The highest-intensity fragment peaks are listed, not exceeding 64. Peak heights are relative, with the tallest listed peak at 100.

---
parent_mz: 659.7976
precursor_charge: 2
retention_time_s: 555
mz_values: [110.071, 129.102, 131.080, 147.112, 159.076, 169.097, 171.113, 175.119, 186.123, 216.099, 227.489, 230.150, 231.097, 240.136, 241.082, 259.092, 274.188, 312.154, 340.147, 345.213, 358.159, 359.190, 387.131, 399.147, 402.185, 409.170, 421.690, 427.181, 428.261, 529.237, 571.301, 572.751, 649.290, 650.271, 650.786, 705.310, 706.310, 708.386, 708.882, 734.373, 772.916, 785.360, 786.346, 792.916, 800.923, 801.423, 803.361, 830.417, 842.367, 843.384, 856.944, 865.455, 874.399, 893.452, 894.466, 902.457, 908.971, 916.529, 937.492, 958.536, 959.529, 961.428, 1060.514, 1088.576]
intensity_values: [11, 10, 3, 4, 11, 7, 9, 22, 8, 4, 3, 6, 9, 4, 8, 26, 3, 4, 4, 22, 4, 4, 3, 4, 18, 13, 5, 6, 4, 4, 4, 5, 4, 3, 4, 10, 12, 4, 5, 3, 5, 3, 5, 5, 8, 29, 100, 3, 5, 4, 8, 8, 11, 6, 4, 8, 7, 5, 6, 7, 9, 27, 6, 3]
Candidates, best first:
#1 EEVSAPGGGSGSER - 0.99
Modifications: none; Cleavages seen: 7 of 13; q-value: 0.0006; Protein: Family with sequence similarity 83 member H (FAM83H, A0A3Q1M4P9); Organism: Bos taurus; Measured neutral mass: 1317.581 Da; Order not fixed by the main ion series: G8-E13
Fragment ions: 175.119 = y1; 649.290 = y7; 706.310 = y8; 803.361 = y9; 402.185 = y9^2+; 874.399 = y10; 961.428 = y11; 259.092 = b2; 358.159 = b3; 785.360 = y9-H2O; 241.082 = b2-H2O; 340.147 = b3-H2O; 427.181 = b4-H2O; 231.097 = a2; 650.786 = prec-H2O^2+; 131.080 = internal SA-CO; 159.076 = internal SA; 169.097 = internal AP

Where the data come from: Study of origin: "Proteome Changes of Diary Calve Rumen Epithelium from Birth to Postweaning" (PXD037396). Taxon: Bos taurus. The sample: strain: Holstein; material: rumen epithelium. Protein digestion was performed with trypsin. The spectra come from Q Exactive HF, and fragmentation was by HCD.